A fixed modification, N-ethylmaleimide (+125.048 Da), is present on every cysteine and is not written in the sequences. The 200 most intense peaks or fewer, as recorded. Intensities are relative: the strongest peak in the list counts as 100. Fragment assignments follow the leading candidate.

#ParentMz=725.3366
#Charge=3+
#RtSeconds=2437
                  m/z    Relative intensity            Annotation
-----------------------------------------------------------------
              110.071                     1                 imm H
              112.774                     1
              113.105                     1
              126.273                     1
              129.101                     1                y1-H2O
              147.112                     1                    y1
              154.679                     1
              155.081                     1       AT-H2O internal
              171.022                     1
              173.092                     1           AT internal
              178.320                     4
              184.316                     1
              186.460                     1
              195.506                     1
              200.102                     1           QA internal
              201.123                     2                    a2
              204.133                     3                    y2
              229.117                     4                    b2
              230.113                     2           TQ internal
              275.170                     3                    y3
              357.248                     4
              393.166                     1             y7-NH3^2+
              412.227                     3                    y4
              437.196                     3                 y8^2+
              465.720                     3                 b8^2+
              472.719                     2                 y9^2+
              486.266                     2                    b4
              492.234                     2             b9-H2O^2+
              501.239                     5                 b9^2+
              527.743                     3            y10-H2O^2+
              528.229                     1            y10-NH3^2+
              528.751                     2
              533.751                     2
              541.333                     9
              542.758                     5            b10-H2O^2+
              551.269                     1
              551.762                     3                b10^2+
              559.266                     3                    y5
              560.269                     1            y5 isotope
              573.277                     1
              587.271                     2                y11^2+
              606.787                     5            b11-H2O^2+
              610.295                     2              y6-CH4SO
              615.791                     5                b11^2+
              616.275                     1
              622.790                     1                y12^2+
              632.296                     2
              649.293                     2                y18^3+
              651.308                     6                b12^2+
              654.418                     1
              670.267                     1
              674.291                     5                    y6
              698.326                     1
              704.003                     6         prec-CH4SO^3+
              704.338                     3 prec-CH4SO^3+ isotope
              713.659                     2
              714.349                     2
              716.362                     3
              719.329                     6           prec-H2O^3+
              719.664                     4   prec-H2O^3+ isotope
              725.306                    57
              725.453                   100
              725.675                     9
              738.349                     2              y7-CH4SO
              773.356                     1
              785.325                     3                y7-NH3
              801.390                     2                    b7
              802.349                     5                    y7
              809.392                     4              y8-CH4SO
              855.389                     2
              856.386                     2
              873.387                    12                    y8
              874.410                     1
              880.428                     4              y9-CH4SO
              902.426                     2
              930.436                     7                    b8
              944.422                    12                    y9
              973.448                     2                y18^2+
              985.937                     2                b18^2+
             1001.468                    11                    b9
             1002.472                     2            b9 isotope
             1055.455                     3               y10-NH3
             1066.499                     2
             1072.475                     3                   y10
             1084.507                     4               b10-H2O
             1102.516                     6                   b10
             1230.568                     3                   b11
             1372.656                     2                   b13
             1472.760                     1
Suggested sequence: VETRPMSEATQAAQDM[Oxidation]HAGK
How sure: probable, 95%
Not ruled out: none
Modifications: oxidation on M16
Formula: C87H144N28O33S2
Monoisotopic mass: 2172.9892 Da
Error: -0.6 ppm
Backbone bonds with an ion: 15 of 19
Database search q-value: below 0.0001
Cleavage: one end was not made by the enzyme

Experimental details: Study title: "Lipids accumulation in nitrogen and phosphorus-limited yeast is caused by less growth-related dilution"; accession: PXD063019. Organisms in this study: Yarrowia lipolytica and Rhodotorula toruloides. The sample: strain: IFO0880; material: cells; method: label-free data-dependent acquisition, Orbitrap Fusion Lumos. Enzyme: trypsin. Tandem mass spectra were obtained by HCD.